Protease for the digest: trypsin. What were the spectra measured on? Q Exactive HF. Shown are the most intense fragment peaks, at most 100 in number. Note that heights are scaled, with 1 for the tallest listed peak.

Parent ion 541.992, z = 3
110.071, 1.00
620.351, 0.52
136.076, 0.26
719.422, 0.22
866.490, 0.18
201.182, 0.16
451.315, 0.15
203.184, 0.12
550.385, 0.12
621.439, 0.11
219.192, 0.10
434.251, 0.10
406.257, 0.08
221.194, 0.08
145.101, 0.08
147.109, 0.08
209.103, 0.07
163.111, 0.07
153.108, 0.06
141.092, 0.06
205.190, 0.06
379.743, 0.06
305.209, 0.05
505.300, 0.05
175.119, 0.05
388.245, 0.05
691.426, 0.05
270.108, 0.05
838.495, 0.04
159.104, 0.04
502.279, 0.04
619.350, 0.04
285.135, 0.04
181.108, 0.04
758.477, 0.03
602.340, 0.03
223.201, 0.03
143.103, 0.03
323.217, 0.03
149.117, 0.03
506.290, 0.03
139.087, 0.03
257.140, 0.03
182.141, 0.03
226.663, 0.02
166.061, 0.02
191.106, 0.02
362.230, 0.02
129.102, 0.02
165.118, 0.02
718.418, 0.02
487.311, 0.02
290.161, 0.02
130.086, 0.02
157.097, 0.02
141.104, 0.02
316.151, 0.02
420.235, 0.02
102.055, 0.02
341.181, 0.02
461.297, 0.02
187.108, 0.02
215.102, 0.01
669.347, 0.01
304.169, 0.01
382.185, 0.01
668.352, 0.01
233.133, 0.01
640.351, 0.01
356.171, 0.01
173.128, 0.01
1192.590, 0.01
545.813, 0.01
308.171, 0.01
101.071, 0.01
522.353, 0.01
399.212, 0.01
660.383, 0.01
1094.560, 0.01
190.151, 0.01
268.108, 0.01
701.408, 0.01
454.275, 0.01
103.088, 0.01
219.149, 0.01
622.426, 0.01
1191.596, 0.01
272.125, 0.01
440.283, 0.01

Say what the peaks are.
451.315  y1 +K(+304.21)
550.385  y2 +V
758.477  y4 +HA
379.743  y4++
406.257  b1 +(+304.21)-T
620.351  b3 +VD
719.422  b4 +V
866.490  b5 +F
502.279  b6++ +H
487.311  b2-H2O
602.340  b3-H2O
701.408  b4-H2O
691.426  a4
838.495  a5
181.108  internal-HA-CO
187.108  internal-VD-CO
209.103  internal-HA
215.102  internal-VD
257.140  internal-FH-CO
285.135  internal-FH
308.171  internal-HAV
356.171  internal-FHA
110.071  H immonium
305.209  cleaved tag

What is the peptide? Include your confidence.
(+304.21)-TVDVFHAVK(+304.21)
P(correct): 99%

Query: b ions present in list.
b1, b3, b4, b5 and b6.

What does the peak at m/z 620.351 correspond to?
The identity of the m/z 620.351 peak is b3: the first 3 residues (TVD), charge 1+.